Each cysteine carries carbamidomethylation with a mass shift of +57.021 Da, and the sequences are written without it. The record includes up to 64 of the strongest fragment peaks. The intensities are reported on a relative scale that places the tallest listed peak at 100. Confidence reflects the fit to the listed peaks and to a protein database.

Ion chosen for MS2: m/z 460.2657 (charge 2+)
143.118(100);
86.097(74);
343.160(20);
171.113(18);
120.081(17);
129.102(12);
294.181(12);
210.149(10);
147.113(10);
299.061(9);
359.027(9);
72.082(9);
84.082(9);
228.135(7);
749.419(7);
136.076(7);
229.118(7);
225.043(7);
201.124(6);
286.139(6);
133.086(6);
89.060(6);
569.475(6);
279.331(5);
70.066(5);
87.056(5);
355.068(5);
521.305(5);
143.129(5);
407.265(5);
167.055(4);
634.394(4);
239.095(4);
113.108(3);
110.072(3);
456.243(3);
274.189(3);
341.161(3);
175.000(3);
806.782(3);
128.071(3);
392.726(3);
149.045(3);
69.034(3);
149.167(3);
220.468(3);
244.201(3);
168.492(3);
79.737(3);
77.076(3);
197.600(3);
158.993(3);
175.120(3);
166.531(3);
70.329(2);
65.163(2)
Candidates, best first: {"GLDLNLFK": 0.99}
PTMs: none
Molecular formula: C43H70N10O12
Calculated mass: 918.5175 Da
Cleavages seen: 6 of 7
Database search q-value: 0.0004
Observed mass: 918.517 Da
Stretches of unproven order: G1-L2
Annotation: 143.118 is a2, 86.097 is immonium L/I, 343.160 is int. DLN, 171.113 is b2, 120.081 is immonium F, 129.102 is y1-18, 294.181 is y2, 147.113 is y1, 84.082 is immonium K-17, 228.135 is int. LN, 749.419 is y6, 229.118 is int. LD, 201.124 is int. LD-28, 286.139 is b3, 87.056 is immonium N, 521.305 is y4, 407.265 is y3, 634.394 is y5, 456.243 is int. LDLN

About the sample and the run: The analysed material came from Elysia crispata. Sample conditions: material: mucus; time: adult. Digestion enzyme: trypsin. Measured on Q Exactive (HCD).